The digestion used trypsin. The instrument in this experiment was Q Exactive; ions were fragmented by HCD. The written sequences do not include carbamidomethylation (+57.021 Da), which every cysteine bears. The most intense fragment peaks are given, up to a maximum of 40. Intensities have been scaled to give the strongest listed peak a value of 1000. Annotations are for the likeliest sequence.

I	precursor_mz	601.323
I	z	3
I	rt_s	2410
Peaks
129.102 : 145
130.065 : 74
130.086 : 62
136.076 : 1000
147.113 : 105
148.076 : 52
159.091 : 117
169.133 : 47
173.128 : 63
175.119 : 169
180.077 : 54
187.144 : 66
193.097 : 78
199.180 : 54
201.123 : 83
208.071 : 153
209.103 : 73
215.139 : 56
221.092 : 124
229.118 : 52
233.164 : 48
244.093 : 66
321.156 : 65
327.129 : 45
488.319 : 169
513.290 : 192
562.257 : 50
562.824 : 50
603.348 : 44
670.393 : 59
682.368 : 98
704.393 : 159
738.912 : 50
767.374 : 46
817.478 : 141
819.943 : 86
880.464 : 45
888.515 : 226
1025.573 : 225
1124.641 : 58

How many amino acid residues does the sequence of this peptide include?
A total of 16 residues.

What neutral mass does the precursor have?
By the relation M = (m/z − 1.00728) × 3, M is 1800.947 Da.

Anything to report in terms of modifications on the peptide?
No, none.

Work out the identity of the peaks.
136.076 is immonium Y, 173.128 is int SL-CO, 175.119 is y1, 187.144 is int TL-CO, 193.097 is a2, 201.123 is int SL, 209.103 is int HA, 215.139 is int TL, 221.092 is b2, 244.093 is int NE, 488.319 is y4, 513.290 is y9^2, 562.824 is y10^2, 603.348 is y5, 704.393 is y6, 817.478 is y7, 819.943 is y15^2, 888.515 is y8, 1025.573 is y9, 1124.641 is y10

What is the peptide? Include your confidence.
YGNETLVHAITDSLLR [99%]

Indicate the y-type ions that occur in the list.
y1, y4, y5, y6, y7, y8, y9, y10 and y15.